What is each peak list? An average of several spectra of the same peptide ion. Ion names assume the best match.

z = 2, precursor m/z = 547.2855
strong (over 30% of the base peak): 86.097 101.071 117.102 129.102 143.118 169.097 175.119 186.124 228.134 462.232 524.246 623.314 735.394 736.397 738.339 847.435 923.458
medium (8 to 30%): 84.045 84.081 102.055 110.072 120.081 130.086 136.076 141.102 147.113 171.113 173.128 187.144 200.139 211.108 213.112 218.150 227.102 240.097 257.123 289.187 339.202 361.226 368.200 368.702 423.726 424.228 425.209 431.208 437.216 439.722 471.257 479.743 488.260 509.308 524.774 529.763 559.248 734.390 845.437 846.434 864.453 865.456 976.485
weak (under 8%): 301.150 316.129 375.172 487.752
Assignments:
immonium L/I: 86.097
immonium F: 120.081
a2: 143.118
b2: 171.113
y1: 175.119
b3-NH3: 339.202
y3: 437.216
y7++: 462.232
b4: 471.257
y4: 524.246
y5: 623.314
y6: 738.339
y7: 923.458
Peptide call: GIK[+57.0215]DVSFDR (0.95)
Modifications: carbamidomethylation on K3
Molecular formula: C47H76N14O16
Theoretical neutral mass: 1092.5564 Da
Bond coverage: 6 of 8
Protein's organism: Escherichia coli

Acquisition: The sample analysed here came from Escherichia coli. Fragmentation method: HCD.